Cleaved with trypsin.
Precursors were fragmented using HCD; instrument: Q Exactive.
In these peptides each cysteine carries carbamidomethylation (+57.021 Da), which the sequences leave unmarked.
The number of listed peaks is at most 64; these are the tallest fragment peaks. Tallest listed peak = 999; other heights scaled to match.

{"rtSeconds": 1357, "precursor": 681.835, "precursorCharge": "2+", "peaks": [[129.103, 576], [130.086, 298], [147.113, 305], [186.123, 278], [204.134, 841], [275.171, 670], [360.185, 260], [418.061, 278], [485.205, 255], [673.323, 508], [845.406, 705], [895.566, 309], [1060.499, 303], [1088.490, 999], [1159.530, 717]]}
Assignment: RQQTTTEGGEAGK (prob. 90%)
PTMs: none
Calculated monoisotopic mass: 1361.6535 Da
Intensity explained: 85%
Cleavages seen: 4 of 12
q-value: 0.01
Observed mass: 1361.655 Da
Residues the ladder does not order: R1-E7, G8-E10
Matched peaks: y1-H2O = 129.10; y1-NH3 = 130.09; y1 = 147.11; y2-H2O = 186.12; y2 = 204.13; y3 = 275.17; prec-NH3²⁺ = 673.32; b7 = 845.41; y11-H2O = 1060.50; b10 = 1088.49; b11 = 1159.53